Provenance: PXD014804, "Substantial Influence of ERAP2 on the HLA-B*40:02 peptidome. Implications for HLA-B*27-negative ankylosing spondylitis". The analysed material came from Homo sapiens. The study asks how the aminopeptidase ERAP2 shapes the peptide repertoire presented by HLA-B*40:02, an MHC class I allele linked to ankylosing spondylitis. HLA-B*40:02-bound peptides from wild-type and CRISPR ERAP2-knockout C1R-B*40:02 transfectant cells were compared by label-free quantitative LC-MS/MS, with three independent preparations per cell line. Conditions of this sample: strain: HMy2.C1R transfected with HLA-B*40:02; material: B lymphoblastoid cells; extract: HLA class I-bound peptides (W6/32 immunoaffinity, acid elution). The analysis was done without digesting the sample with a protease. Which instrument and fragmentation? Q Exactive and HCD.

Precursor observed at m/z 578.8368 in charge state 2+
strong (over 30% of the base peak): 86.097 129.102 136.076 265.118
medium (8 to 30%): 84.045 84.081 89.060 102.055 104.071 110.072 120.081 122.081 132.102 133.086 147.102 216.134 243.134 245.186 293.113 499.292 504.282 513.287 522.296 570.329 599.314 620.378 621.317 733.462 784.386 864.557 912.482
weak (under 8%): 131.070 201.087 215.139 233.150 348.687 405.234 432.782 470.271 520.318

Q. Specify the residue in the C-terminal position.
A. Leucine or isoleucine, symbol L/I.

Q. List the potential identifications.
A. YESKLYKIL [99%]

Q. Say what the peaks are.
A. imm. E-H2O = 84.045, imm. K-NH3 = 84.081, imm. L/I = 86.097, imm. E = 102.055, y1 = 132.102, imm. Y = 136.076, SK internal = 216.134, y2 = 245.186, a2 = 265.118, b2 = 293.113, y7^2+ = 432.782, b8-H2O^2+ = 504.282, b8^2+ = 513.287, b6 = 784.386, y7 = 864.557, b7 = 912.482

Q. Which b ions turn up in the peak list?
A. b2, b6, b7 and b8.